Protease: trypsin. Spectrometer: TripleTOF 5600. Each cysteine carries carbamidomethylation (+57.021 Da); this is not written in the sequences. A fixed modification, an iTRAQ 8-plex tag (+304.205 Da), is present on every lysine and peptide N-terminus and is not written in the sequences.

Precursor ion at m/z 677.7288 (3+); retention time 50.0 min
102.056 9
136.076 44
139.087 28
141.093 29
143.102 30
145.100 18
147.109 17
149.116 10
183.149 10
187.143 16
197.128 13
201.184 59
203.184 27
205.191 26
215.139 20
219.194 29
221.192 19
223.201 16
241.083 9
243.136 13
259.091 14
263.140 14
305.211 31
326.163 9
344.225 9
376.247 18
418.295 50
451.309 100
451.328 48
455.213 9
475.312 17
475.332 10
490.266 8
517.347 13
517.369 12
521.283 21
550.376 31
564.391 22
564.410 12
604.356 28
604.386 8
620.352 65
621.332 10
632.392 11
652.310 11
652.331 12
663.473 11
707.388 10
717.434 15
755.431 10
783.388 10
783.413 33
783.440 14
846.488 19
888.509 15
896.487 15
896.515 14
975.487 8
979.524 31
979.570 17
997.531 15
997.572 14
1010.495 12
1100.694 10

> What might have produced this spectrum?
  LSDYLTIEELVK: 99%

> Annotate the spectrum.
{"136.08": "Imm-Y", "305.21": "cleaved tag", "418.30": "b1", "451.31": "y1", "550.38": "y2", "620.35": "b3", "663.47": "y3", "755.43": "y10-NH3++", "783.41": "b4", "896.52": "b5", "979.52": "b6-H2O", "997.53": "b6"}

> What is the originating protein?
Alpha-L-fucosidase (FUCA2, A0ABI7WXS8), residues 312 to 323.

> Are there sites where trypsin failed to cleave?
Zero.

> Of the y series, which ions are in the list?
y1, y2 and y3.

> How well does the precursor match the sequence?
Calculated m/z 677.7326 implies an error of -5.7 ppm.